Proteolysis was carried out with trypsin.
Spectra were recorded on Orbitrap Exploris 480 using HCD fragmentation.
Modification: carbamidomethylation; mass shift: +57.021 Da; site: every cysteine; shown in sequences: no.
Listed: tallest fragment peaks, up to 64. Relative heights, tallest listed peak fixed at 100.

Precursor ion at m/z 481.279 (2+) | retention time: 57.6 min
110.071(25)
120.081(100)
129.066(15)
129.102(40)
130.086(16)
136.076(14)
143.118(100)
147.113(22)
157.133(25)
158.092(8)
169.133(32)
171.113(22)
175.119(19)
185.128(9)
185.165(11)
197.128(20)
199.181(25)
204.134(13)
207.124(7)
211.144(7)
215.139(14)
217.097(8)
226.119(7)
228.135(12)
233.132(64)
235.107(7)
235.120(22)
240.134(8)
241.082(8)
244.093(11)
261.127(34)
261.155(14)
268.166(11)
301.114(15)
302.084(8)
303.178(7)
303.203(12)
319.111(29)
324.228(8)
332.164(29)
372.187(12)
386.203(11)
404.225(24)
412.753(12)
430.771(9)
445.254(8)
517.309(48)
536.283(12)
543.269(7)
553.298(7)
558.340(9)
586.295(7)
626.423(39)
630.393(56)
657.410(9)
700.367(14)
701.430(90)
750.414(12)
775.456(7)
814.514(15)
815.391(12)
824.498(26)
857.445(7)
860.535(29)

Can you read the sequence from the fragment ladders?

The precursor has m/z 481.279 and charge 2+, which gives a neutral mass of 960.543 Da.

We read the y series from the C-terminus, starting from water plus a proton (19.018):
y1 175.119: +156.101 = R
y 303.178: +128.059 = a gap that may be Q, or A + G (this step gives no order)
y 404.225: +101.047 = T
y 517.309: +113.084 = L/I
y 630.393: +113.084 = L/I
y 701.430: +71.037 = A
y 814.514: +113.084 = L/I
What remains between the final y ion and the whole peptide (MH+)? 147.04 = M(+15.99)

b ions: N-terminus first, starting mass one proton (1.007):
b2 261.127: +260.120 = a gap that may be L/I + M(+15.99), or P + Y (this step gives no order)
b3 332.164: +71.037 = A

Partial sequence: M[Oxidation]LALLT<128.059>R. L = Leu or Ile.

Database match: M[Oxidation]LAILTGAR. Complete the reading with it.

128.059: GA, 128.059 by calculation
Calculated mass 960.543 Da; observed 960.543 Da.

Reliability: 99%
Interpreted peaks:
175.119 → y(1)
303.178 → y(3)
404.225 → y(4)
517.309 → y(5)
630.393 → y(6)
701.430 → y(7)
814.514 → y(8)
261.127 → b(2)
332.164 → b(3)
158.092 → y(1)-NH3
197.128 → b(2)-CH4SO
268.166 → b(3)-CH4SO
233.132 → a(2)